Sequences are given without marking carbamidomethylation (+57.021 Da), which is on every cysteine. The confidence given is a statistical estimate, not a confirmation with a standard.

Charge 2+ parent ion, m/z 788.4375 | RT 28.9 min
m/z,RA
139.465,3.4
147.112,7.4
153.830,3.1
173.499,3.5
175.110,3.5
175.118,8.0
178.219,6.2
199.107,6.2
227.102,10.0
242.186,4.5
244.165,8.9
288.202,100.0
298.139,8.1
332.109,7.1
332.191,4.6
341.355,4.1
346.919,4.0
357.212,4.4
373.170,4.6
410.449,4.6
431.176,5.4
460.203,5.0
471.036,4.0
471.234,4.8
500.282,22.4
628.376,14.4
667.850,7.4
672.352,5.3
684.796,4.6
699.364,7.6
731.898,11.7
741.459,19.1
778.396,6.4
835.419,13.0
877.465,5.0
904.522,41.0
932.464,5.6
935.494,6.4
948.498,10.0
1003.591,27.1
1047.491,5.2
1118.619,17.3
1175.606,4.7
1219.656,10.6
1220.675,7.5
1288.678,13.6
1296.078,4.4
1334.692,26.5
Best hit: IKDTDVYIKPDIR [99%]
Elemental formula: C71H118N18O22; Calculated monoisotopic mass: 1574.8668 Da; Precursor mass error: -4.0 ppm; Intensity explained: 72%; Bond coverage: 11 of 12; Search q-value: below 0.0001; Species: Flavobacterium johnsoniae; Observed mass: 1574.860 Da; Stretches of unproven order: P10-D11
Explained peaks: 175.118 y1; 288.202 y2; 500.282 y4; 628.376 y5; 741.459 y6; 904.522 y7; 1003.591 y8; 1118.619 y9; 1219.656 y10; 1334.692 y11; 667.850 y11^2; 731.898 y12^2; 242.186 b2; 357.212 b3; 672.352 b6; 835.419 b7; 948.498 b8; 1288.678 b11; 332.109 internal DTD; 431.176 internal DTDV; 460.203 internal KDTD

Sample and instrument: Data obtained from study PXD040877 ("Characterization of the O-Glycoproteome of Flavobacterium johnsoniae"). Taxon: Flavobacterium johnsoniae UW101. Conditions of this sample: strain: UW101; extract: SDS-PAGE gel bands, trypsin digest. Digestion of the proteins employed trypsin. Instrument of acquisition: Orbitrap Fusion Lumos.